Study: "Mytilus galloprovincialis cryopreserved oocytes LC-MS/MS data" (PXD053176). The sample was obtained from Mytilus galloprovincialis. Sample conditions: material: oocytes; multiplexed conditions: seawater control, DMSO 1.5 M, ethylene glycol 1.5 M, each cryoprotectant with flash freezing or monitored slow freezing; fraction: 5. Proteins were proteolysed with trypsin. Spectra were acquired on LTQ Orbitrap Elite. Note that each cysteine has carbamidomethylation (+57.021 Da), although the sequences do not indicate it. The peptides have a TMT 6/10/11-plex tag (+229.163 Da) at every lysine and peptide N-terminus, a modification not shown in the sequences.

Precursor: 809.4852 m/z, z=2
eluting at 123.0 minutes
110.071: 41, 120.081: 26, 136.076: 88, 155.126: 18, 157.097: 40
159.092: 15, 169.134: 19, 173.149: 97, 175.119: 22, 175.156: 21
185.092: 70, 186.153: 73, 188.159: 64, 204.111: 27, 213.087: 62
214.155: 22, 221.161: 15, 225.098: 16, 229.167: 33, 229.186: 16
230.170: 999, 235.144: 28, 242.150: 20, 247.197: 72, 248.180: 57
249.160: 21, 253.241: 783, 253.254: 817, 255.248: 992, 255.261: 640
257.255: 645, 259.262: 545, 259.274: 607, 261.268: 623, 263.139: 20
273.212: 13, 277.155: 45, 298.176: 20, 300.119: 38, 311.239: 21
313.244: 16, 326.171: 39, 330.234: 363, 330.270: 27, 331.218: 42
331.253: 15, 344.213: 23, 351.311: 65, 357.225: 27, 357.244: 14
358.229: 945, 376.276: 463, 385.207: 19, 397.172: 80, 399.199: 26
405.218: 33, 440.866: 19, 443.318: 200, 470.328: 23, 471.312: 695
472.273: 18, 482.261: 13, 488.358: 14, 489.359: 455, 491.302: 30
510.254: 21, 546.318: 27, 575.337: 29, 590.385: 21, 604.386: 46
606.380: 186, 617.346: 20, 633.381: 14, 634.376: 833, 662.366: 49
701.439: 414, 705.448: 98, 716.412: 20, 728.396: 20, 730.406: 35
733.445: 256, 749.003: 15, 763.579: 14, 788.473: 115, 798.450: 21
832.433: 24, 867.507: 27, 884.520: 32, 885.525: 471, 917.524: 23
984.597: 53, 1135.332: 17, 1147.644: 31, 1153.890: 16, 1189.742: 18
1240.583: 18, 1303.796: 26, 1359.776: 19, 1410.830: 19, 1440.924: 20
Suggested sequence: QIYVPSPDIK
Assignment confidence: 0.99
Mods: only the fixed ones; Molecular formula: C70[13C]8H126N14[15N]2O20; Calculated mass: 1616.9543 Da; Intensity explained: 48%; Cleavages seen: 9 of 9; Protein match: AFG3 family protein (MGAL_10B040840, A0A8B6DJM9); Neutral mass: 1616.956 Da
Fragment ions: {"376.276": "y_1", "489.359": "y_2", "604.386": "y_3", "701.439": "y_4", "788.473": "y_5", "885.525": "y_6", "984.597": "y_7", "358.229": "b_1", "471.312": "b_2", "634.376": "b_3", "733.445": "b_4", "917.524": "b_6", "867.507": "y_6-H2O", "617.346": "b_3-NH3", "716.412": "b_4-NH3", "330.234": "a_1", "443.318": "a_2", "606.380": "a_3", "705.448": "a_4", "300.119": "internal SPD", "326.171": "internal PDI", "397.172": "internal PSPD", "510.254": "internal PSPDI", "136.076": "Imm-Y", "230.170": "cleaved tag"}